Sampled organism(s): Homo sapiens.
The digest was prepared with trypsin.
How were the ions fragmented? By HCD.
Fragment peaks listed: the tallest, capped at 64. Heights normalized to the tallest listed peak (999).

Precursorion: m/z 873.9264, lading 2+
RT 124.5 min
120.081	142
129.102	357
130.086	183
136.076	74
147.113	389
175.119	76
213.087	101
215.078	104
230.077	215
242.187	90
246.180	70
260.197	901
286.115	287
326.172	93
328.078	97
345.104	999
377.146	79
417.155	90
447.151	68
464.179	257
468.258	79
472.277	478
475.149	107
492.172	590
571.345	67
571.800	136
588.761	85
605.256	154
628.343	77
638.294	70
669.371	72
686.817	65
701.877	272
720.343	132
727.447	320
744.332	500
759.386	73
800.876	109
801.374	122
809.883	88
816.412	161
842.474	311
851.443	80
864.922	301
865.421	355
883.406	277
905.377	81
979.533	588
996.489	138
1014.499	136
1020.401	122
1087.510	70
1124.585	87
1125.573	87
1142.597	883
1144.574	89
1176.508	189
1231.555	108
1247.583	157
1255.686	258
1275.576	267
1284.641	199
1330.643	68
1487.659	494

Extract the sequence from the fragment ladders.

The neutral mass is 1745.838 Da for the 2+ precursor at m/z 873.9264.

Reading the y ions from the C-terminus, with water plus a proton (19.018) as the start:
y1 147.113: +128.095 = K
y2 260.197: +113.084 = L/I
y4 472.277: +212.080 = a mass that would fit D + P
y5 571.345: +99.068 = V
y6 727.447: +156.102 = R
y7 842.474: +115.027 = D
y8 979.533: +137.059 = H
y9 1142.597: +163.064 = Y
y10 1255.686: +113.089 = L/I
Difference between MH+ and the last y ion: 491.16 = a gap (residues unknown)

b ladder, read from the N-terminal end, beginning with a proton (1.007):
b2 230.077: +229.070 = a mass that would fit D + N
b3 345.104: +115.027 = D
b4 492.172: +147.068 = F
b5 605.256: +113.084 = L/I
b7 905.377: +300.121 = a mass that would fit H + Y, or N + W
b8 1020.401: +115.024 = D
b9 1176.508: +156.107 = R
b10 1275.576: +99.068 = V
b12 1487.659: +212.083 = a mass that would fit D + P
Taking water and the last b ion from MH+ leaves 241.18 = a mass that would fit K + L/I

Partial sequence: <229.070>DFLYHDRV<212.083>LK. L stands for leucine or isoleucine, which have the same mass.

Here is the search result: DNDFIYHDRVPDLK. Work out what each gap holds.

DN weighs 229.070, for the gap of 229.070.
PD weighs 212.080, for the gap of 212.083.
The peptide's calculated mass is 1745.837 Da.

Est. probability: 99%
Ion assignments:
b3: 345.10
y2: 260.20
y9: 1142.60
b4: 492.17
y8: 979.53
b12^2: 744.33
b12: 1487.66
y4: 472.28
y1: 147.11
y1-H2O: 129.10
precursor-NH3^2: 865.42
y6: 727.45
y7: 842.47
precursor-H2O^2: 864.92
y11^2: 701.88
b10: 1275.58
y10: 1255.69
a4: 464.18
b2: 230.08
b9: 1176.51
y1-NH3: 130.09
y13^2: 816.41
a10: 1247.58
b5: 605.26
immonium F: 120.08
y9^2: 571.80
b13^2 iso1: 801.37
b8: 1020.40
b13^2: 800.88
b4-NH3: 475.15
internal-PD: 213.09
b3-NH3: 328.08
internal-PDL: 326.17
y2-H2O: 242.19
y9-H2O: 1124.59
y9-NH3: 1125.57
b9^2: 588.76
b7: 905.38
internal-NDF: 377.15
internal-DRVP: 468.26
y10^2: 628.34
immonium Y: 136.08
y12^2: 759.39
b10^2: 638.29
y5: 571.35
b11^2: 686.82